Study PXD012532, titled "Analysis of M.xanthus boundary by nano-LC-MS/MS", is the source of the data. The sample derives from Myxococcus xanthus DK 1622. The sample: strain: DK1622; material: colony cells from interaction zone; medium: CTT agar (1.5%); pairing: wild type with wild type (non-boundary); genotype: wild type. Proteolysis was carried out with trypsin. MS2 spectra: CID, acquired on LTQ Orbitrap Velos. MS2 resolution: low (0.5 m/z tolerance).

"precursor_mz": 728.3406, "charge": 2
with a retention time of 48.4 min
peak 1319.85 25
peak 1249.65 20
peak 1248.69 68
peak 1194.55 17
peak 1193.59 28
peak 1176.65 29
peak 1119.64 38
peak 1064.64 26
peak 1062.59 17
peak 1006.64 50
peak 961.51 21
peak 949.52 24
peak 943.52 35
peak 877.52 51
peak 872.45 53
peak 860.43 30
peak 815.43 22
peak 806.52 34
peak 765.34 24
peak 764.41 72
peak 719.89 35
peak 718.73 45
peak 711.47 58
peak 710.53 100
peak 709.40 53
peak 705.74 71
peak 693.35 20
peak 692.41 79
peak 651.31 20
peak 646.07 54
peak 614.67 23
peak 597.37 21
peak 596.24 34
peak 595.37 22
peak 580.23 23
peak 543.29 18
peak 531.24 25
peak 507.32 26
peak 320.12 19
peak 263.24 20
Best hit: VYEDGKPATTNNF
Probability: 99%
Modified residues: none; Error: -0.8 ppm; Intensity explained: 38%; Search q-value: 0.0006; From protein: Dipeptidyl-peptidase (MXAN_3774, Q1D5W7); Protein positions: 235-247; Species: Myxococcus xanthus; Specificity: one end was not made by the enzyme
Fragment assignments:
peak 1319.85 25 = n/a
peak 1249.65 20 = n/a
peak 1248.69 68 = n/a
peak 1194.55 17 = y11 isotope
peak 1193.59 28 = y11
peak 1176.65 29 = b11
peak 1119.64 38 = n/a
peak 1064.64 26 = y10
peak 1062.59 17 = b10
peak 1006.64 50 = n/a
peak 961.51 21 = b9
peak 949.52 24 = y9
peak 943.52 35 = b9-H2O
peak 877.52 51 = n/a
peak 872.45 53 = n/a
peak 860.43 30 = b8
peak 815.43 22 = n/a
peak 806.52 34 = n/a
peak 765.34 24 = y7 isotope
peak 764.41 72 = y7
peak 719.89 35 = n/a
peak 718.73 45 = n/a
peak 711.47 58 = n/a
peak 710.53 100 = n/a
peak 709.40 53 = n/a
peak 705.74 71 = n/a
peak 693.35 20 = b6 isotope
peak 692.41 79 = b6
peak 651.31 20 = n/a
peak 646.07 54 = b12²⁺
peak 614.67 23 = n/a
peak 597.37 21 = n/a
peak 596.24 34 = y5
peak 595.37 22 = n/a
peak 580.23 23 = n/a
peak 543.29 18 = n/a
peak 531.24 25 = n/a
peak 507.32 26 = b4
peak 320.12 19 = n/a
peak 263.24 20 = b2